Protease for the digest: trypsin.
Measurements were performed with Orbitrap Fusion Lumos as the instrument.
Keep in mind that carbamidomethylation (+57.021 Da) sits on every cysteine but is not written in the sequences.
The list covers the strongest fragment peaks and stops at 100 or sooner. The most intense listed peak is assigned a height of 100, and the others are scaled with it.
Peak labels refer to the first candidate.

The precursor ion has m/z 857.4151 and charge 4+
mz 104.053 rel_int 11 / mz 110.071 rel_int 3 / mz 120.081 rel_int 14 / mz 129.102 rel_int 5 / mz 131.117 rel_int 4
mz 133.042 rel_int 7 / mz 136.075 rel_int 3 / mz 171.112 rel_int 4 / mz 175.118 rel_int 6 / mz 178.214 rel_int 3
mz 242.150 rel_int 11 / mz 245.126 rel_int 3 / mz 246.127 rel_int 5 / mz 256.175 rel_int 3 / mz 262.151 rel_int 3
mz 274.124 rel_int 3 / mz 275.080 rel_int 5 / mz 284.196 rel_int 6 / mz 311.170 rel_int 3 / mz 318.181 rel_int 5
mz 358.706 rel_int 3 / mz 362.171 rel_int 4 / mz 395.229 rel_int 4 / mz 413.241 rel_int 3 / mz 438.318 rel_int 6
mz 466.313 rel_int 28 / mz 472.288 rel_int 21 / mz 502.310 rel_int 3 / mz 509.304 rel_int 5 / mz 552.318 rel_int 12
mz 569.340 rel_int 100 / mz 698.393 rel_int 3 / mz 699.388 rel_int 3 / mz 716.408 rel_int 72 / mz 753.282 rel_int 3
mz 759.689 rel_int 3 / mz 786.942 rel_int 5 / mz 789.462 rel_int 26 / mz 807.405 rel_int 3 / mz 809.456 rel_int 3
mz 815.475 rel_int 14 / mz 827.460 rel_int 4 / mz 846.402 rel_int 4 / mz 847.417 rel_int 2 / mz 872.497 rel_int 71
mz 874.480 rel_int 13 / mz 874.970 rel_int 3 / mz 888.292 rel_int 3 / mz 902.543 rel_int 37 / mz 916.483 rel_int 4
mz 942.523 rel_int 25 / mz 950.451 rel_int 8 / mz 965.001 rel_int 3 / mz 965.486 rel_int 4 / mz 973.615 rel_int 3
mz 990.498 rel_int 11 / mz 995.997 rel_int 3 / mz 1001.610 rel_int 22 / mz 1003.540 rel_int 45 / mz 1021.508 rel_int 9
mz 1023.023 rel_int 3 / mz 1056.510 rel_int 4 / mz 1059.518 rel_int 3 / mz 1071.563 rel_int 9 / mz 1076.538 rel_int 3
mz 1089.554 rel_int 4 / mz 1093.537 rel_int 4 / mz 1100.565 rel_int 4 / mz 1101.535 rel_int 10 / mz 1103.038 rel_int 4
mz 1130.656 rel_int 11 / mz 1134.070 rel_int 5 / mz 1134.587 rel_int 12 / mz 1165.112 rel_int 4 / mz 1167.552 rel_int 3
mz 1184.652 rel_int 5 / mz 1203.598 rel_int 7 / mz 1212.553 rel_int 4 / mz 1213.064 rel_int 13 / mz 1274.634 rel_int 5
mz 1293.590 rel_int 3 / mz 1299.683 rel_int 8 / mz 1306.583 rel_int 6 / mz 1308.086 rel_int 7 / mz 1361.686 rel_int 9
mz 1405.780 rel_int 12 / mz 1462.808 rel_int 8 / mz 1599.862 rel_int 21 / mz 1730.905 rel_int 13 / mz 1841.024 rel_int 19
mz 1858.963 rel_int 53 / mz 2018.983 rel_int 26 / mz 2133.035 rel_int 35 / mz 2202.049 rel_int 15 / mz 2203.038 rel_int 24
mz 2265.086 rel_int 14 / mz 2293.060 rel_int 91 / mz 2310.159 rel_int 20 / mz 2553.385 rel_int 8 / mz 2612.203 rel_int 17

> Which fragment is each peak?
| m/z | ion |
|---|---|
| 175.118 | y1+ |
| 262.151 | y2+ |
| 472.288 | y4+ |
| 569.340 | y5+ |
| 716.408 | y6+ |
| 358.706 | y6++ |
| 815.475 | y7+ |
| 872.497 | y8+ |
| 1003.540 | y9+ |
| 1134.587 | y10+ |
| 256.175 | b2+ |
| 466.313 | b4+ |
| 789.462 | b7+ |
| 395.229 | b7++ |
| 902.543 | b8+ |
| 1001.610 | b9+ |
| 1130.656 | b10+ |
| 1405.780 | b12+ |
| 1462.808 | b13+ |
| 1599.862 | b14+ |
| 1730.905 | b15+ |
| 1858.963 | b16+ |
| 2018.983 | b17+ |
| 2133.035 | b18+ |
| 2293.060 | b19+ |
| 1212.553 | b20++ |
| 1306.583 | b22++ |
| 245.126 | y2-NH3+ |
| 552.318 | y5-NH3+ |
| 698.393 | y6-H2O+ |
| 699.388 | y6-NH3+ |
| 120.081 | b2-NH3++ |
| 438.318 | a4+ |
| 973.615 | a9+ |
| 275.080 | int. CN |
| 104.053 | immonium M |
| 110.071 | immonium H |
| 133.042 | immonium C(cam) |

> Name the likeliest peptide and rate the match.
RVPLPPELVEQFGHMQCNCMMGVFPPISR
Estimated probability: 99%

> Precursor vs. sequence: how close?
The deviation from the calculated m/z of 857.4155 is -0.4 ppm.